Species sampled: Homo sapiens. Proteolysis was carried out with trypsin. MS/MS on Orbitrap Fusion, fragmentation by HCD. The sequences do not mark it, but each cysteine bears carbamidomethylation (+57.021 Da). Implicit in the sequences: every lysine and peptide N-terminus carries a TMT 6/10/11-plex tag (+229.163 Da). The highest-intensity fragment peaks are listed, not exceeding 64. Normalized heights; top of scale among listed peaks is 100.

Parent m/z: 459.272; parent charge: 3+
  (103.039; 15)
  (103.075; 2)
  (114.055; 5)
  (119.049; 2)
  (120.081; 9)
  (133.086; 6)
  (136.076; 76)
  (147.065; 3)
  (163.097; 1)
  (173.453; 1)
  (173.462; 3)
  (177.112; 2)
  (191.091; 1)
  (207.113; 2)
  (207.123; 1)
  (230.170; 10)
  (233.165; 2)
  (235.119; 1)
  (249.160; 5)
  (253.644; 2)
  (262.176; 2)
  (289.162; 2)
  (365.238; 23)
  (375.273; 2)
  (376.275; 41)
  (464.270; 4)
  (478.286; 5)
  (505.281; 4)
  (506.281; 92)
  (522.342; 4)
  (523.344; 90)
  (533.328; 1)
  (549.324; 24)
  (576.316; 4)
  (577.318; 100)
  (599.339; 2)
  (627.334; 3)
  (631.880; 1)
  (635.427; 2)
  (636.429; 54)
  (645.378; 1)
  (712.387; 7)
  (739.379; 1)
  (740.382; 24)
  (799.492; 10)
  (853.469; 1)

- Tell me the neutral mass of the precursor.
  Take the m/z, subtract 1.00728, multiply what remains by 3, and you get 1374.794 Da.

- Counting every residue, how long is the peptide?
  It has 7 residues.

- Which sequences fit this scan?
  SYPYLFK
Match confidence: 0.85

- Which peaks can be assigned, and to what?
  120.08 = imm(F), 136.08 = imm(Y), 230.17 = tag ion, 262.18 = y2++, 376.28 = y1, 523.34 = y2, 549.32 = a3, 577.32 = b3, 636.43 = y3, 712.39 = a4, 740.38 = b4, 799.49 = y4, 853.47 = b5